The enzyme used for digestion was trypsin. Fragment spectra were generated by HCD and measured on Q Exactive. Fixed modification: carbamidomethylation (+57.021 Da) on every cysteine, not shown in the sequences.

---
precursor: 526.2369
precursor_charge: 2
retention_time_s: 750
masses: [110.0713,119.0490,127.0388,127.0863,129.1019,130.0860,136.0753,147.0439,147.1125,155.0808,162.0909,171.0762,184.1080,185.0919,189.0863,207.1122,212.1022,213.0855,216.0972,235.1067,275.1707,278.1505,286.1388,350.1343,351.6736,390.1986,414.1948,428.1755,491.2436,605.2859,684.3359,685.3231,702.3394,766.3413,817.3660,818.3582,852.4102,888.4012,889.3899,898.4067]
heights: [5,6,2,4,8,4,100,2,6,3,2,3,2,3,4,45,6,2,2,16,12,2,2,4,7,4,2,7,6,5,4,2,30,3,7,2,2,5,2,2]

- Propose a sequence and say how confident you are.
  YADPNTDGAK
Probability correct: 99%

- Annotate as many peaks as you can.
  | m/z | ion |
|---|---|
| 147.11 | y1 |
| 275.17 | y3 |
| 390.20 | y4 |
| 491.24 | y5 |
| 605.29 | y6 |
| 702.34 | y7 |
| 351.67 | y7^2+ |
| 817.37 | y8 |
| 888.40 | y9 |
| 235.11 | b2 |
| 350.13 | b3 |
| 129.10 | y1-H2O |
| 130.09 | y1-NH3 |
| 684.34 | y7-H2O |
| 207.11 | a2 |
| 184.11 | int. PN-CO |
| 185.09 | int. DP-CO |
| 212.10 | int. PN |
| 213.09 | int. DP |
| 216.10 | int. NT |
| 428.18 | int. DPNT |
| 136.08 | imm(Y) |

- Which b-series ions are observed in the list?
  b2 and b3.

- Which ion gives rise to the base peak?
  m/z: 136.0753 | Ion: imm(Y) | Description: the immonium ion of tyrosine